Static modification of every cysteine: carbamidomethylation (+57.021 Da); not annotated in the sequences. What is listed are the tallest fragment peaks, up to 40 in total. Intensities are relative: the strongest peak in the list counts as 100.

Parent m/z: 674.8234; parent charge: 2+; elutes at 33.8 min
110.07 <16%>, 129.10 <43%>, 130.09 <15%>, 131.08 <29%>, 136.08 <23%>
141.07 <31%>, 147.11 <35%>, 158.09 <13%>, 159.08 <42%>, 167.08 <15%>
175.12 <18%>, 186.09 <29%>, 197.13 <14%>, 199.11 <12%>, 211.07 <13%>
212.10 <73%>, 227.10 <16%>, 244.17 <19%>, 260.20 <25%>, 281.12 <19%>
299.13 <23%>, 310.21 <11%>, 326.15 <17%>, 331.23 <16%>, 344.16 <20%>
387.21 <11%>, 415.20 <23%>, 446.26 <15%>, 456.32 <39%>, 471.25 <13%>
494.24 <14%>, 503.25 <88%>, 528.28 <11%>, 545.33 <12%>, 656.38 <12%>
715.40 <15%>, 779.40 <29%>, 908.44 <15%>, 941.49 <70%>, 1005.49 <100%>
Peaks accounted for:
- 129.10: y1-H2O
- 130.09: y1-NH3
- 131.08: a2
- 141.07: b2-H2O
- 147.11: y1
- 158.09: int. AN-CO
- 159.08: b2
- 186.09: int. AN
- 199.11: int. PE-CO
- 212.10: b3-H2O
- 227.10: int. PE
- 260.20: y2
- 326.15: b4-H2O
- 331.23: y3
- 344.16: b4
- 446.26: y4
- 471.25: y9-CH4SO 2+
- 494.24: y9-H2O 2+
- 503.25: y9 2+
- 545.33: y5
- 715.40: y7-CH4SO
- 779.40: y7
- 908.44: y8
- 941.49: y9-CH4SO
- 1005.49: y9
Peptide: GTANPESM(ox)VDALK 99%
PTMs: oxidation on M8; Theoretical neutral mass: 1347.6340 Da; Mass error: -1.3 ppm; Cleavages seen: 9 of 12

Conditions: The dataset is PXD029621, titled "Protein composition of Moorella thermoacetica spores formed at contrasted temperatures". The biological source of the sample is Moorella thermoacetica ATCC 39073. The study asks how sporulation temperature affects the structure and protein composition of Moorella thermoacetica spores. Spores were produced at the optimal (55 °C) or low-limit (45 °C) temperature, and total spore protein extracts were compared by label-free shotgun proteomics on three biological replicates per temperature. Sample conditions: strain: ATCC 39073; material: spores; treatment: sporulation at 55 °C; medium: meat liver agar; extract: total spore protein extract. Protein cleavage by trypsin. The mass spectrometer used was Exactive Plus, with HCD as the fragmentation method.